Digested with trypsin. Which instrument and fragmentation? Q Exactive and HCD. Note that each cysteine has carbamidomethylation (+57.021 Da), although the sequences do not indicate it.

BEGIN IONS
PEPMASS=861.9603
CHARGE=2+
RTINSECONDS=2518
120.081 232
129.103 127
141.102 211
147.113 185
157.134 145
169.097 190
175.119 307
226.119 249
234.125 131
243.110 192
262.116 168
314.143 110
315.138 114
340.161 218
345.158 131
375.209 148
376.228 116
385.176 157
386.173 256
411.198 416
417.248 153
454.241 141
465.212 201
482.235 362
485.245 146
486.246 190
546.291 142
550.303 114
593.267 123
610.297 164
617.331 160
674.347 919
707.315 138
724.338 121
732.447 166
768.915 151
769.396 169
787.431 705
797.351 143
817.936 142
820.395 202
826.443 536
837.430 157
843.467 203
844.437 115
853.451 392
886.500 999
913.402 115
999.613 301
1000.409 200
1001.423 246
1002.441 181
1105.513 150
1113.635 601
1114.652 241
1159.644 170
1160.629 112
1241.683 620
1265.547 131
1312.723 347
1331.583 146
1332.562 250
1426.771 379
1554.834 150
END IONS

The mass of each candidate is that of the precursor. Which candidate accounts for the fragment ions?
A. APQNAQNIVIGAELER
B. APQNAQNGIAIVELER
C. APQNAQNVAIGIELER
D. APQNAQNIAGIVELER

Which one? A, APQNAQNIVIGAELER.

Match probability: 0.99
Peak assignments: 141.102 is a2+, 169.097 is b2+, 175.119 is y1+, 226.119 is int(PQ), 243.110 is int(QN), 340.161 is int(PQN), 411.198 is b4+, 417.248 is y3+, 454.241 is a5+, 465.212 is b5-NH3+, 482.235 is b5+, 546.291 is y4+, 593.267 is b6-NH3+, 610.297 is b6+, 617.331 is y5+, 674.347 is y6+, 707.315 is b7-NH3+, 724.338 is b7+, 768.915 is y14-H2O++, 769.396 is y14-NH3++, 787.431 is y7+, 817.936 is y15-NH3++, 820.395 is b8-NH3+, 826.443 is y15++, 837.430 is b8+, 853.451 is precursor-NH3++, 886.500 is y8+, 1113.635 is y10+, 1241.683 is y11+, 1312.723 is y12+, 1426.771 is y13+, 1554.834 is y14+